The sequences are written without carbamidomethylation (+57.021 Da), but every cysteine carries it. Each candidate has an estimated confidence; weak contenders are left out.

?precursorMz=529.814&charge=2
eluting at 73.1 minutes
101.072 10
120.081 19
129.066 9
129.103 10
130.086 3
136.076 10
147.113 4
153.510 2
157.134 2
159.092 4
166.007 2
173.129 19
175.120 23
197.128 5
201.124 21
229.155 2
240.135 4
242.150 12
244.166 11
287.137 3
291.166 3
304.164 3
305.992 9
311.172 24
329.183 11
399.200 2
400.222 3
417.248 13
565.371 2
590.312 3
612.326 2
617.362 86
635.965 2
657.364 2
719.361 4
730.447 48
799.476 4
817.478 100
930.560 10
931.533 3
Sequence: GALSISILER - secure, 99%
Elemental formula: C46H83N13O15
Share of listed intensity explained: 78%
Species: Clostridioides difficile
Peak labels: 101.072 is a2 | 129.066 is b2 | 173.129 is int. LS-CO | 175.120 is y1 | 201.124 is int. LS | 242.150 is b3 | 287.137 is y2-NH3 | 304.164 is y2 | 311.172 is b4-H2O | 329.183 is b4 | 400.222 is y3-NH3 | 417.248 is y3 | 617.362 is y5 | 730.447 is y6 | 799.476 is y7-H2O | 817.478 is y7 | 930.560 is y8

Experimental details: The sample was sourced from Clostridioides difficile 630. Sample conditions: strain: 630; material: spores; extract: total spore proteins, urea 8 M. Digestion enzyme: trypsin. Instrument: Q Exactive HF (fragmentation by HCD).